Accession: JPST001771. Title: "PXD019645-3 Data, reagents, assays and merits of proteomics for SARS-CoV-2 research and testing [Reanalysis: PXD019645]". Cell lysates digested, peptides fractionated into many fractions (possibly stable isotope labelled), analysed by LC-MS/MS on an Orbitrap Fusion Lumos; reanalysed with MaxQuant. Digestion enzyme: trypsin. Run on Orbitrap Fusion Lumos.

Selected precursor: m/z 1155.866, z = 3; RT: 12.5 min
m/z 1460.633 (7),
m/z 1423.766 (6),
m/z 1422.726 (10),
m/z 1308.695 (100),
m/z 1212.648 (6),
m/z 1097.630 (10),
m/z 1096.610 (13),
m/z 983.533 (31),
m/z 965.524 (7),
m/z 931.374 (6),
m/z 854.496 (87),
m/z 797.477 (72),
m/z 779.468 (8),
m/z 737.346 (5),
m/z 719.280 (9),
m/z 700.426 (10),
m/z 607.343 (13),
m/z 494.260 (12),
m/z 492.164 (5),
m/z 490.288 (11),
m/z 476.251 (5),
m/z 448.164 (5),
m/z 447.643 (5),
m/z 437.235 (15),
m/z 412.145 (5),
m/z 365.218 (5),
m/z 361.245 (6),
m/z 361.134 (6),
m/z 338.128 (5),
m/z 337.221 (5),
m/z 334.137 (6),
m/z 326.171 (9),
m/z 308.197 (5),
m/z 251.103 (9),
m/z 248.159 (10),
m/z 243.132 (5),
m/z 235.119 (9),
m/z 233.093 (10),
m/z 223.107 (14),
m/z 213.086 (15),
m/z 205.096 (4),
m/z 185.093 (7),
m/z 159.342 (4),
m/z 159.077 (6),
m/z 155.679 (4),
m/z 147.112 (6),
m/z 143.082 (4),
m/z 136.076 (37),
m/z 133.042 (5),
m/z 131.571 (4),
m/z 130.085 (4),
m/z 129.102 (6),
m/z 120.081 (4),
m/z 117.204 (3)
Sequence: YSTGSDSASFPHTTPSM[Oxidation]C[Carbamidomethyl]LNPDLEGPPLELTK
Assignment confidence: high, 90%
Other candidates: -
Chemical formula: C149H229N37O54S2
Calculated monoisotopic mass: 3464.5752 Da
Matched intensity: 82%
Observed mass: 3464.576 Da
Order not fixed by the main ion series: Y1-S2, T3-L19, P21-D22, P27-L28
Labelled peaks:
imm. F 120.08
y1-H2O 129.10
y1-NH3 130.09
imm. C(cam) 133.04
imm. Y 136.08
y1 147.11
TG internal 159.08
PS internal 185.09
PD internal 213.09
a2 223.11
b2-H2O 233.09
PH internal 235.12
LE internal 243.13
y2 248.16
b2 251.10
PPL internal 308.20
PDL internal 326.17
b3-H2O 334.14
TGSD internal 361.13
y3 361.25
GPPL internal 365.22
PPLE internal 437.24
y4 490.29
y6 700.43
PSM[Oxidation]C[Carbamidomethyl]LN internal 719.28
y7-H2O 779.47
y7 797.48
y8 854.50
y9-H2O 965.52
y9 983.53
y10 1096.61
y12 1308.70
y13 1422.73